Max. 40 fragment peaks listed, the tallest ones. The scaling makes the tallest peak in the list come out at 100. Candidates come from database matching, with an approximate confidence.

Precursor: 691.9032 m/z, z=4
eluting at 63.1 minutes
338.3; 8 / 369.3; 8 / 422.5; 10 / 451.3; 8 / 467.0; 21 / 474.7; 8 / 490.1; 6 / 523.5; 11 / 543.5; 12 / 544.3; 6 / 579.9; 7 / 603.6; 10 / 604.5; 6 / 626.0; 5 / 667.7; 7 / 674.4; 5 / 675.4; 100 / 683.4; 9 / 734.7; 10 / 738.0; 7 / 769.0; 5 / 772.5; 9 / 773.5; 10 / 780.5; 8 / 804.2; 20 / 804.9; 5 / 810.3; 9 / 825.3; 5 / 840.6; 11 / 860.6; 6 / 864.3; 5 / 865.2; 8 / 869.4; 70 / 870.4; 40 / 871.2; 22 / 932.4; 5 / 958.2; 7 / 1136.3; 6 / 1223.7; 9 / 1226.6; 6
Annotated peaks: 338.3 is y3 2+, 451.3 is y1, 467.0 is b7 2+, 523.5 is b8 2+, 579.9 is b9 2+, 675.4 is y3, 734.7 is y15 3+, 772.5 is y4, 804.2 is y9 2+, 860.6 is y10 2+, 932.4 is b7
Candidates: {"[TMTpro]-STAPSLALLADSEK[TMTpro]PSHK[TMTpro]": "almost certain"}
Modified residues: a TMTpro tag on the N-terminus, a TMTpro tag on K14 and a TMTpro tag on K18 | Formula: C104[13C]21H209N25[15N]6O37 | Calculated mass: 2763.5952 Da | Precursor error: -4.2 ppm | Bond coverage: 7 of 17 | Source protein: Histone-lysine N-methyltransferase ASH1L (ASH1L, Q9NR48) | Protein's organism: Homo sapiens | Observed mass: 2763.584 Da

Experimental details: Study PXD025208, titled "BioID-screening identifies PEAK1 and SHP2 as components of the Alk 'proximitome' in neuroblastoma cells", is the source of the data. Taxon: Homo sapiens. The sample: strain: neuroblastoma cell line expressing inducible ALK-BirA*; material: cells; extract: streptavidin pull-down of biotinylated proteins. Enzyme used for proteolysis: trypsin. Spectra from Orbitrap Fusion Lumos, fragmentation method CID. Fragment m/z values are accurate only to about 0.5.